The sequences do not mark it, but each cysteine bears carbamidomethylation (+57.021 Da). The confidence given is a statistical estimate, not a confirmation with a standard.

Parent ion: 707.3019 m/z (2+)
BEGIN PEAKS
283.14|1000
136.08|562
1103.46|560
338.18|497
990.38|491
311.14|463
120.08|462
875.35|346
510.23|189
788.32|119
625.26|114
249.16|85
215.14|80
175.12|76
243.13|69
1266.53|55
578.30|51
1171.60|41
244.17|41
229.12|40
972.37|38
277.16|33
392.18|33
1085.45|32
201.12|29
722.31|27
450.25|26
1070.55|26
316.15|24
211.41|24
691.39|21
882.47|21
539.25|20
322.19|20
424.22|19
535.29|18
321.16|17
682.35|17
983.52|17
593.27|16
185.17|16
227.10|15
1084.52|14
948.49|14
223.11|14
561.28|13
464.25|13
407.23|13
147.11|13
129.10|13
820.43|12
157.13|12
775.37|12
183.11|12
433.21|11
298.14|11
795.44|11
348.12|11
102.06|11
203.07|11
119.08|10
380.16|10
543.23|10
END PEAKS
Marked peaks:
175.12 → y1
338.18 → y2
510.23 → y4
625.26 → y5
788.32 → y6
875.35 → y7
990.38 → y8
1103.46 → y9
1266.53 → y10
311.14 → b2
424.22 → b3
539.25 → b4
321.16 → y2-17
972.37 → y8-18
1085.45 → y9-18
543.23 → y9-18^2+
283.14 → a2
201.12 → int LD-28
203.07 → int DS
229.12 → int LD
249.16 → int YL-28
277.16 → int YL
298.14 → int LDS-18
316.15 → int LDS
392.18 → int YLD
120.08 → imm F
136.08 → imm Y
Proposed sequence: FYLDSYDGDYR
Probability correct: 99%
PTMs: none; Formula: C65H84N14O22; Calculated monoisotopic mass: 1412.5885 Da; Error: +0.6 ppm; Share of listed intensity explained: 88%; Bond coverage: 9 of 10; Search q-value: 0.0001; Source protein: Slr1362 protein (slr1362, P73535); Protein positions: 96-106; Measured neutral mass: 1412.589 Da; Order not shown by the fragments: G8-D9

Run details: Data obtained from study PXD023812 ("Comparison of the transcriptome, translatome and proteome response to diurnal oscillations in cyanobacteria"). Species sampled: Synechocystis sp. PCC 6803 substr. GT-I. Experimental condition: strain: PCC 6803 substrain GT-I; material: cells; medium: BG-11; setting: turbidostat photobioreactor, artificial day-night light regime, 7% CO2. The protease here was trypsin. The mass spectrometer used was Q Exactive HF, with HCD as the fragmentation method.